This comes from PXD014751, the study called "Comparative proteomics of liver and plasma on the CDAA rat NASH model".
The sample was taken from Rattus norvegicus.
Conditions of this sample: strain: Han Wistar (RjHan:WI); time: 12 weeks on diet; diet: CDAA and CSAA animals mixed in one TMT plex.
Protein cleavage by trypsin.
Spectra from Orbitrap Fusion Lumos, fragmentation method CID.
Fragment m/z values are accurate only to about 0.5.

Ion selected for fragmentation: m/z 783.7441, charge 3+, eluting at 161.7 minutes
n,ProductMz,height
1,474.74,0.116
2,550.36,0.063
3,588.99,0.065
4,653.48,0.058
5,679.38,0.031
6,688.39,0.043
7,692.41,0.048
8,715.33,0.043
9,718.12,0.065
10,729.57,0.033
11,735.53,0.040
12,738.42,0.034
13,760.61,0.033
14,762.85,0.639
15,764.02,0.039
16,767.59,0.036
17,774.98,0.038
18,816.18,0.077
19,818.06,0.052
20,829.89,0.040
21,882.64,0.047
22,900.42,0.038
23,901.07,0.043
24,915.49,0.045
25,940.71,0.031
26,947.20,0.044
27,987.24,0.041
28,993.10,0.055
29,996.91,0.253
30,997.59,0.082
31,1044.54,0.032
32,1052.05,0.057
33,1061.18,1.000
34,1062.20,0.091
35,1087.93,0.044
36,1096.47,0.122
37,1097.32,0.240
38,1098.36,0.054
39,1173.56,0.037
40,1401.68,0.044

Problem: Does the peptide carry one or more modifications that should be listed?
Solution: Yes, the following: a TMT 6/10/11-plex tag on the N-terminus and a TMT 6/10/11-plex tag on K16.

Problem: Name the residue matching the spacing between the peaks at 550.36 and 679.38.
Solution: The residue matching the gap of 129.02 is glutamate (E), residue mass 129.04.

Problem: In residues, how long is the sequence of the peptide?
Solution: Length: 16 residues.

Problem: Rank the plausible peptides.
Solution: (+229.16)-QVEEAEEEIDRLESSK(+229.16)
Probability: 0.99

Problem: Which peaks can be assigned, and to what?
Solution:
996.91  y(15)(2+)
474.74  y(6)(2+)
718.12  y(10)(2+)
550.36  y(3)
653.48  y(9)(2+)
818.06  y(12)(2+)
692.41  b(10)-H2O(2+)
882.64  y(13)(2+)
915.49  b(6)
1401.68  b(10)
947.20  y(14)(2+)
715.33  b(4)
900.42  b(13)(2+)
1173.56  b(8)
1044.54  b(7)
679.38  y(4)

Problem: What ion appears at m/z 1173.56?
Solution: At m/z 1173.56: b(8), corresponding to the first 8 residues (QVEEAEEE), charge 1+.

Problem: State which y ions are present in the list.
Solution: y3, y4, y6, y9, y10, y12, y13, y14 and y15.

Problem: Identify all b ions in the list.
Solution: b4, b6, b7, b8, b10 and b13.